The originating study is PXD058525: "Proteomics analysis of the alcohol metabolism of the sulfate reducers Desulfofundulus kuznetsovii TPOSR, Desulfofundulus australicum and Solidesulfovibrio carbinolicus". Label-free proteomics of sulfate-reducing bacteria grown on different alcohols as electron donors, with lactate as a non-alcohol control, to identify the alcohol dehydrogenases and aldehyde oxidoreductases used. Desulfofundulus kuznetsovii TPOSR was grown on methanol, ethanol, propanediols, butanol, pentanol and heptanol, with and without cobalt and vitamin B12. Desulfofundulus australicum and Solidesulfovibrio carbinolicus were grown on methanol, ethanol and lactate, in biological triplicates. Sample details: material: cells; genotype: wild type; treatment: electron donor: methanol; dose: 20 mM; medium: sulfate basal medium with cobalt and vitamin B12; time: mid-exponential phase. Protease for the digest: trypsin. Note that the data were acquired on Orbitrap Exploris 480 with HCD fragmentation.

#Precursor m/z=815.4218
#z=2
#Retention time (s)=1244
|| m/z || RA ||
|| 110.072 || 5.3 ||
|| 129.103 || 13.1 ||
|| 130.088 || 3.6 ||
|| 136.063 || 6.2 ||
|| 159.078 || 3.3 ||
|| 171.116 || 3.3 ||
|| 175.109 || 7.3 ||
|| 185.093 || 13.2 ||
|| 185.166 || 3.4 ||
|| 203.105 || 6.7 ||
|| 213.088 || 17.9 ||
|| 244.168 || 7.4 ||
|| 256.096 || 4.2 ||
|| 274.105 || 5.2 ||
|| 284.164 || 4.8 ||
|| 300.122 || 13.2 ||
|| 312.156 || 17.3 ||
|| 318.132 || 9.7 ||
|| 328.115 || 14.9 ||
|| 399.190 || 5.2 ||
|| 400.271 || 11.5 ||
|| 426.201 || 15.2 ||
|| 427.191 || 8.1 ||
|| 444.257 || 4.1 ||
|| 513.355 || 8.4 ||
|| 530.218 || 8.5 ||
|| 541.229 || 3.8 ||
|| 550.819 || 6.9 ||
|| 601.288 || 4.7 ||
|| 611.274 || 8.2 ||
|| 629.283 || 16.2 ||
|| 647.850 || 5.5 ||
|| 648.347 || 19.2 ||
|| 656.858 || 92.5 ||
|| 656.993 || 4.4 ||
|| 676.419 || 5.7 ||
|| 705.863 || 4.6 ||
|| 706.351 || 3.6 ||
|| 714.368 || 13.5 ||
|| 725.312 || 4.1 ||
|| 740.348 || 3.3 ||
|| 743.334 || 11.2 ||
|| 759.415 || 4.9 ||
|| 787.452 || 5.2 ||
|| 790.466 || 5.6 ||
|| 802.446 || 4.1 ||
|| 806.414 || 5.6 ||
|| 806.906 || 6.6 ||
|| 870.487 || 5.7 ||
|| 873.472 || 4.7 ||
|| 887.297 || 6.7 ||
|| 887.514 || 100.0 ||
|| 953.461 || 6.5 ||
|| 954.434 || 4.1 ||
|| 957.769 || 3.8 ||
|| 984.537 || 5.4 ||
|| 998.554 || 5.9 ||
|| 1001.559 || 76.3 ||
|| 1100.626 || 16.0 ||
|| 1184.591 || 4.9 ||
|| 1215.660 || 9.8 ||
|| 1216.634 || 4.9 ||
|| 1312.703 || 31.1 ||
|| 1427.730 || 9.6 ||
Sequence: TTDPDVNPNYIRPK (prob. 0.99)
PTMs: none
Molecular formula: C71H112N20O24
Theoretical neutral mass: 1628.8158 Da
Explained intensity: 85%
Bonds covered: 11 of 13
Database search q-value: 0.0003
Measured neutral mass: 1628.829 Da
Specificity: one end was not made by the enzyme
Fragment assignments: 129.103 [y1-H2O]; 130.088 [y1-NH3]; 175.109 [a2]; 185.093 [b2-H2O]; 203.105 [b2]; 213.088 [internal DP]; 244.168 [y2]; 300.122 [b3-H2O]; 312.156 [internal PDV]; 318.132 [b3]; 328.115 [internal DPD]; 400.271 [y3]; 426.201 [internal PDVN]; 444.257 [y7 2+]; 513.355 [y4]; 530.218 [b5]; 550.819 [y9 2+]; 601.288 [a6]; 611.274 [b6-H2O]; 629.283 [b6]; 647.850 [y11-H2O 2+]; 648.347 [y11-NH3 2+]; 656.858 [y11 2+]; 676.419 [y5]; 705.863 [y12-NH3 2+]; 714.368 [y12 2+]; 725.312 [b7-H2O]; 743.334 [b7]; 790.466 [y6]; 806.414 [prec-H2O 2+]; 806.906 [prec-NH3 2+]; 870.487 [y7-NH3]; 887.514 [y7]; 954.434 [b9]; 984.537 [y8-NH3]; 1001.559 [y8]; 1100.626 [y9]; 1215.660 [y10]; 1312.703 [y11]; 1427.730 [y12]